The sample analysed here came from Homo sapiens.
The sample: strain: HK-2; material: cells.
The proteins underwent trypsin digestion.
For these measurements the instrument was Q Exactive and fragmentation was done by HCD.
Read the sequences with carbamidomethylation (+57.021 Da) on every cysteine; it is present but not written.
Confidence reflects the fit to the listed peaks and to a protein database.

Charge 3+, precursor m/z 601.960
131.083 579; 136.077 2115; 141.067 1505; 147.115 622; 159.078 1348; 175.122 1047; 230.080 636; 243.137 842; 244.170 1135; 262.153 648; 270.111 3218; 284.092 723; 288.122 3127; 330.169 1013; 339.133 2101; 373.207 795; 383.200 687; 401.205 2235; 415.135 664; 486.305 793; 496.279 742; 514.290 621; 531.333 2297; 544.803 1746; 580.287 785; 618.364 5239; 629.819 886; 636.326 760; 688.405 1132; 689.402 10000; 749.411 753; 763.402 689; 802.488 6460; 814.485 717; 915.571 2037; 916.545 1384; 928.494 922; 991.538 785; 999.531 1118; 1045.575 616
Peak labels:
Imm-Y	136.077
y1	147.115
a2	159.078
y2	244.170
b3-H2O	284.092
b4-H2O	415.135
y10(2+)	580.287
y11(2+)	629.819
y8	928.494
y9	999.531
Possible identities:
- EGDMIVCAAYAHELPK - 0.90
Mods: only the fixed ones
Elemental formula: C78H122N20O25S2
Matched intensity: 16%
Bonds covered: 6 of 15
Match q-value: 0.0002
Cleavage: one end was not made by the enzyme
Order not shown by the fragments: E1-I5, A9-L14